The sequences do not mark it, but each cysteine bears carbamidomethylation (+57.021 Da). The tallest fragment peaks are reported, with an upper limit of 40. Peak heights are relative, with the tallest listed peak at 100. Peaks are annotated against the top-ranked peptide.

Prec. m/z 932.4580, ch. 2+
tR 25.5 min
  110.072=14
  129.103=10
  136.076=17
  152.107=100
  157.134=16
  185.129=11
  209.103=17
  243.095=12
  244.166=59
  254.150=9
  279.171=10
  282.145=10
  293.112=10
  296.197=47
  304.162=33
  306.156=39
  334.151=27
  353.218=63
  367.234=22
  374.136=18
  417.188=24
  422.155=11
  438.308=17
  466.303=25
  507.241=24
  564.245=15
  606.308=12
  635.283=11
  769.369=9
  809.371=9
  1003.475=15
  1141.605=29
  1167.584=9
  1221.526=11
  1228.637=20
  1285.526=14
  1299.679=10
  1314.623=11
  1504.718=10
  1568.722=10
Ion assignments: 244.166 is y2 +PK; 809.371 is y7; 1285.526 is y11; 1568.722 is y14 +GLI; 296.197 is b2 +VK(cr); 353.218 is b3 +G; 466.303 is b4 +L; 129.103 is y1-H2O; 1221.526 is y11-CH4SO; 1504.718 is y14-CH4SO; 279.171 is b2-NH3; 438.308 is a4; 367.234 is internal-K(cr)GL; 136.076 is imm. Y
Interpretation: VK(cr)GLIEEM(ox)ASAYEDPK (prob. 90%)
PTMs: crotonylation on K2 and oxidation on M8
Elemental formula: C82H130N18O29S
Monoisotopic mass: 1862.8972 Da
Error: +2.3 ppm
Bond coverage: 6 of 15
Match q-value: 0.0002
From protein: Trigger factor (tig, P0A851)
Location: 367-382
Precursor neutral mass: 1862.901 Da
Stretches of unproven order: V1-K2, E6-A9, S10-D14, P15-K16

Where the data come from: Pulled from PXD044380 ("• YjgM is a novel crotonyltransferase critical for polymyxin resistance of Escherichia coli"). The specimen is from Escherichia coli. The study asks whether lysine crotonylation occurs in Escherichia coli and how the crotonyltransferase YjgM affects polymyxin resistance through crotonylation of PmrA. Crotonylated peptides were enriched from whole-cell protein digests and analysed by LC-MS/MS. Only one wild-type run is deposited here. Recorded for this sample: material: whole-cell protein; genotype: wild type; extract: crotonyl-lysine peptide enrichment. Cleaved with trypsin. The instrument in this experiment was Q Exactive; ions were fragmented by HCD.